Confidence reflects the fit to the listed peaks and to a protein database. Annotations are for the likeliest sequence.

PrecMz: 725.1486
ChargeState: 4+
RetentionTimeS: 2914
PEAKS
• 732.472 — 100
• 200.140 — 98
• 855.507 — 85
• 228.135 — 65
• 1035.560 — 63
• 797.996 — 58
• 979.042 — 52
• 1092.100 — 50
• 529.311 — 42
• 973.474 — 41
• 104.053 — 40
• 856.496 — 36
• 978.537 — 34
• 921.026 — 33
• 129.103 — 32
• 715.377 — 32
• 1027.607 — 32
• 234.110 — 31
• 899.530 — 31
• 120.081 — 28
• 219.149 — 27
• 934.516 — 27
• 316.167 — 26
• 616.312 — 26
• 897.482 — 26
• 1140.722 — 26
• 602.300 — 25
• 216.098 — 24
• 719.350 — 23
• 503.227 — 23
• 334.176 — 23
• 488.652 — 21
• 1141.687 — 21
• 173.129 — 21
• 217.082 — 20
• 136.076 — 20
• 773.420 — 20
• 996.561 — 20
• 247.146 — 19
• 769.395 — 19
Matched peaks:
y4 529.311
y8 899.530
y10 +IK 1140.722
y13²⁺ +PLI 732.472
y13³⁺ 488.652
y14²⁺ +M 797.996
y15²⁺ +D 855.507
y16²⁺ +M 921.026
y17²⁺ +D 978.537
y18²⁺ +N 1035.560
y19²⁺ +I 1092.100
b5 503.227
b6 +L 616.312
b7 +V 715.377
a2 173.129
internal-NL-CO 200.140
internal-NL 228.135
imm. M 104.053
y17²⁺ 13C 979.042
Putative peptide: LSGMNLVINDMDMPLIIKVASIPKER - confident, 99%
Formula: C127H221N33O37S3 | Monoisotopic mass: 2896.5588 Da | Error: +2.2 ppm | Intensity explained: 62% | Bonds covered: 12 of 25 | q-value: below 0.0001 | From protein: starch synthase (Celly_1050, F0RES4) | Protein's organism: Cellulophaga lytica | Measured neutral mass: 2896.565 Da | Residues whose order the peaks leave open: L1-N5, P14-I16, I17-K18, V19-I22, P23-R26

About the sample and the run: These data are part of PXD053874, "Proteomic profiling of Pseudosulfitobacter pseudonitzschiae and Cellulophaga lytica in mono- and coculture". Species listed for the study: Cellulophaga lytica and Pseudosulfitobacter pseudonitzschiae. The sample was digested using trypsin. Mass spectrometer Orbitrap Exploris 480, fragmentation HCD.